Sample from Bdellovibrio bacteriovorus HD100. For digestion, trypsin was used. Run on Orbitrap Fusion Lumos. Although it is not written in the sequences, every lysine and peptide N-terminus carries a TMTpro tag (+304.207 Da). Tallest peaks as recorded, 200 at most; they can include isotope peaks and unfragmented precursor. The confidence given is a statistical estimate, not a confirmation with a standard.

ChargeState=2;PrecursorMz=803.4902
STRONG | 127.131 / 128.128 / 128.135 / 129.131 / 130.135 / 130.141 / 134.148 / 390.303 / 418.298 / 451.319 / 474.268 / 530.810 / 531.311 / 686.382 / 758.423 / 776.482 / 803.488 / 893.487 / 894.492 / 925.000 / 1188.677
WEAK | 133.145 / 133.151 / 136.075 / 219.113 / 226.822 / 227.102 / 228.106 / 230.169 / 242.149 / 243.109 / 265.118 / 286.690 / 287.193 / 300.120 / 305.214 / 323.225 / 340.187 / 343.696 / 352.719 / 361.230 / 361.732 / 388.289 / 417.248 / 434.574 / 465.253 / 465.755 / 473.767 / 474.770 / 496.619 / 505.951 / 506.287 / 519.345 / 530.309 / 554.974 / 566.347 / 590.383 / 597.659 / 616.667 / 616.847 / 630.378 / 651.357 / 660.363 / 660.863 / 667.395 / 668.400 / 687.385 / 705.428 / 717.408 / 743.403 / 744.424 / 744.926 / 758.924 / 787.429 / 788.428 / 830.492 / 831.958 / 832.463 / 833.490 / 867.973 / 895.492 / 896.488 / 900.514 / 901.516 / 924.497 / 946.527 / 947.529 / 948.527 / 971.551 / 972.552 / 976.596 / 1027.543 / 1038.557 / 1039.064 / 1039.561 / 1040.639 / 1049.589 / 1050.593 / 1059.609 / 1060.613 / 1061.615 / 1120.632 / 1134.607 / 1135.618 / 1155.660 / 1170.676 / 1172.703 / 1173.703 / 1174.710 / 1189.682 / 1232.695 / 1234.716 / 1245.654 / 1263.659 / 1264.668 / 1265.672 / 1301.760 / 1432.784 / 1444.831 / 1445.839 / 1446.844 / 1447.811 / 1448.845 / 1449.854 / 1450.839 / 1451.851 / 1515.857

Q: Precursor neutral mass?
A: The neutral mass is 1604.966 Da, from (m/z − 1.00728) × 2.

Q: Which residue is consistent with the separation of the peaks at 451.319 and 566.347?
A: Observed difference: 115.028. Matching residue: aspartate (D). Residue mass: 115.027.

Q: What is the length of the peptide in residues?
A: The peptide is 9 residues long.

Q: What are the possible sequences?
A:
* IPDSLPLDK (confidence 95%)

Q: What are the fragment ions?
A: b(1)+ at 418.298 | y(4)+ at 776.482 | y(8)+ at 1188.677 | precursor++ at 803.488 | reporter ion at 129.131 | y(1)+ at 451.319 | a(1)+ at 390.303 | reporter ion at 130.135 | reporter ion at 127.131 | reporter ion at 128.135 | reporter ion at 128.128 | reporter ion at 130.141 | reporter ion at 134.148 | tag ion at 305.214 | reporter ion at 133.145 | reporter ion at 133.151 | y(6)+ at 976.596 | b(5)+ at 830.492 | y(2)+ at 566.347 | b(3)+ at 630.378 | b(4)+ at 717.408 | b(8)+ at 1155.660 | y(8)+ isotope at 1189.682 | y(8)-H2O+ at 1170.676 | int(PDS) at 300.120 | b(7)+ at 1040.639
Looks chimeric with: ITANQNLIIAGVPESEK (3+), giving b(2)+ at 519.345 | b(3)+ at 590.383 | y(3)+ at 667.395 | y(5)+ at 893.487 | b(6)+ at 946.527 | b(7)+ at 1059.609